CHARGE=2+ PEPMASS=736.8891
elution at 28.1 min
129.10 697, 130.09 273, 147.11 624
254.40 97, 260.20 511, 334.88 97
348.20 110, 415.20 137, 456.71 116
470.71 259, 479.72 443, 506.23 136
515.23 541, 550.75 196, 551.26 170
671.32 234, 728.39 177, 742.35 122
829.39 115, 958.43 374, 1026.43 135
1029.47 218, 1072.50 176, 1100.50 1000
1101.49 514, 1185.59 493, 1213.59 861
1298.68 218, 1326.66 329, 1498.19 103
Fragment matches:
147.11  y1
260.20  y2
671.32  b6
742.35  b7
829.39  b8
415.20  b8++
958.43  b9
479.72  b9++
1029.47  b10
515.23  b10++
1100.50  b11
550.75  b11++
1213.59  b12
1326.66  b13
129.10  y1-H2O
130.09  y1-NH3
1298.68  y13-H2O
470.71  b9-H2O++
506.23  b10-H2O++
1072.50  a11
1185.59  a12
Rank 1: REVNGDASEAALLK [almost certain, 99%]
Modified residues: none; Chemical formula: C61H105N19O23; Precursor mass error: +0.4 ppm; Share of listed intensity explained: 84%; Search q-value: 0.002; Order not fixed by the main ion series: R1-D6

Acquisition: Protein digestion was performed with trypsin. The instrument was Q Exactive HF.